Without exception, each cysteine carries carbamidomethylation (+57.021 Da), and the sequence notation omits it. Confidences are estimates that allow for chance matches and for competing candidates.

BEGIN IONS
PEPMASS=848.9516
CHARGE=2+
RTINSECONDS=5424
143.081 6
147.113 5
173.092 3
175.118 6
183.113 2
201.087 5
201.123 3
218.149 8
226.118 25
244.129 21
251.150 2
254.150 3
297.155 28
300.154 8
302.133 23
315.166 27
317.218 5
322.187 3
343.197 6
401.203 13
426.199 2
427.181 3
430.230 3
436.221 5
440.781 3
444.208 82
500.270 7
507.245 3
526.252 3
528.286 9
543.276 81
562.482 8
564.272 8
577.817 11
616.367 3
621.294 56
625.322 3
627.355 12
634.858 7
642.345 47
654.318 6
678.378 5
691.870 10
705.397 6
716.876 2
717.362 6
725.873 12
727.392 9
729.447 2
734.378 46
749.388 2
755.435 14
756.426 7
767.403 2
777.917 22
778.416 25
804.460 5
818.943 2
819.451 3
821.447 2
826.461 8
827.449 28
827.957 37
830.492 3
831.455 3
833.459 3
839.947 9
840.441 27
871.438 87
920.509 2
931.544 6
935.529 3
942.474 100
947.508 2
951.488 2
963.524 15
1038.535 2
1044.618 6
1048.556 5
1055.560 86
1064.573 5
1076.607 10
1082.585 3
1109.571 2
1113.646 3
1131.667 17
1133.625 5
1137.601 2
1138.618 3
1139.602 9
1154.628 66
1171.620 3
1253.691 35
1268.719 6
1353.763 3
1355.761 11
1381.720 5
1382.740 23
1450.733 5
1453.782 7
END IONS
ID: [Carbamyl]-VTAEVVLAHLGGGSTSR
Chance of being right: 0.99
PTMs: carbamylation on the N-terminus
Formula: C71H121N23O25
Calculated monoisotopic mass: 1695.8904 Da
Explained intensity: 78%
Backbone bonds with an ion: 13 of 16
Protein match: Dolichyl-diphosphooligosaccharide--protein glycosyltransferase subunit 1 (RPN1, P04843)
Protein positions: 49-65
Residues whose order the peaks leave open: G13-S16
Fragment assignments:
143.08  b1
173.09  internal TA
175.12  y1
201.09  internal AE
226.12  b2-H2O
244.13  b2
251.15  internal HL
297.16  b3-H2O
300.15  internal AEV
302.13  internal TAE
315.17  b3
322.19  internal LAH
401.20  internal TAEV
426.20  b4-H2O
436.22  y9^2
444.21  b4
507.25  y5
528.29  y11^2
543.28  b5
564.27  y6
577.82  y12^2
621.29  y7
627.36  y13^2
642.35  b6
691.87  y14^2
727.39  y15^2
734.38  y8
755.44  b7
777.92  y16^2
778.42  y16^2+i
826.46  b8
839.95  prec-H2O^2
840.44  prec-NH3^2
871.44  y9
935.53  a9
942.47  y10
963.52  b9
1038.54  y11-NH3
1055.56  y11
1076.61  b10
1133.63  b11
1137.60  y12-NH3
1154.63  y12
1253.69  y13
1382.74  y14
1453.78  y15

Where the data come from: The sample was prepared from Homo sapiens. Experimental condition: strain: NB4; material: cells; medium: RPMI-1640; method: label-free nanoLC-MS/MS, Q Exactive, Top10 HCD. The protease here was trypsin. Fragmentation technique: HCD.